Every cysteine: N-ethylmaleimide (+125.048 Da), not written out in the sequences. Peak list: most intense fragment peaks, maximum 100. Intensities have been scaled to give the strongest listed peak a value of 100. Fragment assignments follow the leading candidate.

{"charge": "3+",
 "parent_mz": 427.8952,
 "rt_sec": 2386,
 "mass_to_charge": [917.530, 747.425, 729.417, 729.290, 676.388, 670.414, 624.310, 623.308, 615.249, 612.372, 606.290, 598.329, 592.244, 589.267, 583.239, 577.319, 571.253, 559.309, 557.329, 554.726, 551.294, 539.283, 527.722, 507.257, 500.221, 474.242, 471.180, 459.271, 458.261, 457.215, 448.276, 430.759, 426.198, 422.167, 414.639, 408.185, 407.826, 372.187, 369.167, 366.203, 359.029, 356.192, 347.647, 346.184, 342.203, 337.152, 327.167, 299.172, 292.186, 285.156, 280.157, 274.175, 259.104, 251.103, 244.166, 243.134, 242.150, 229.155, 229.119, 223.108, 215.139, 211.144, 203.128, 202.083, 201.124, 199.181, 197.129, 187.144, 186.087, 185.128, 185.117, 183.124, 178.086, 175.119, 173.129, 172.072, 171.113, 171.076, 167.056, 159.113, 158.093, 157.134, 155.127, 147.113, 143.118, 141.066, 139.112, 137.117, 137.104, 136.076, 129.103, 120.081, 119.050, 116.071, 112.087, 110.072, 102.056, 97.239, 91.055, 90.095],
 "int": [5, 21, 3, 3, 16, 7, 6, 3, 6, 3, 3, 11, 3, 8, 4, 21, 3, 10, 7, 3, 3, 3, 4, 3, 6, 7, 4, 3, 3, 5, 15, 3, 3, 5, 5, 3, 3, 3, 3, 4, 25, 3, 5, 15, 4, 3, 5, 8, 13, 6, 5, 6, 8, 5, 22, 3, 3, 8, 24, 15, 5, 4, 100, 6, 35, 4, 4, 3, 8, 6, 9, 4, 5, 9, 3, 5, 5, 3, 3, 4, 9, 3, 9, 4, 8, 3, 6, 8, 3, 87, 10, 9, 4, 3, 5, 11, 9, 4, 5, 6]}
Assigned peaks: 102.056 E immonium | 110.072 H immonium | 136.076 Y immonium | 137.117 y1-H2O | 155.127 y1 | 223.108 a2 | 242.150 internal GLA | 251.103 b2 | 259.104 internal SNG | 274.175 y2-H2O | 280.157 y5-H2O++ | 285.156 internal NGL | 292.186 y2 | 337.152 a3 | 356.192 internal NGLA | 372.187 internal SNGL | 422.167 b4 | 430.759 y8++ | 448.276 y4 | 459.271 y9++ | 551.294 y11-NH3++ | 559.309 y5-H2O | 577.319 y5 | 589.267 b6-NH3 | 606.290 b6 | 676.388 y6 | 729.417 y7-H2O | 747.425 y7 | 917.530 y9
ID: YSNGLAVEGVHK[+8.0142] - confident, 99%
Molecular formula: C50[13C]6H88N14[15N]2O18 | Error: +2.6 ppm | Backbone bonds with an ion: 9 of 11 | Measured neutral mass: 1280.664 Da | Residues the ladder does not order: Y1-S2, G9-V10

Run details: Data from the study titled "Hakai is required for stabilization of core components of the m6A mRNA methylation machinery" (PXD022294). The biological source of the sample is Drosophila melanogaster. The sample: strain: S2R+; material: cells; silac mix: Hakai knockdown (heavy) vs lacZ control knockdown (light), forward. Digested with trypsin. Fragmentation was carried out by HCD, with Q Exactive Plus as the instrument.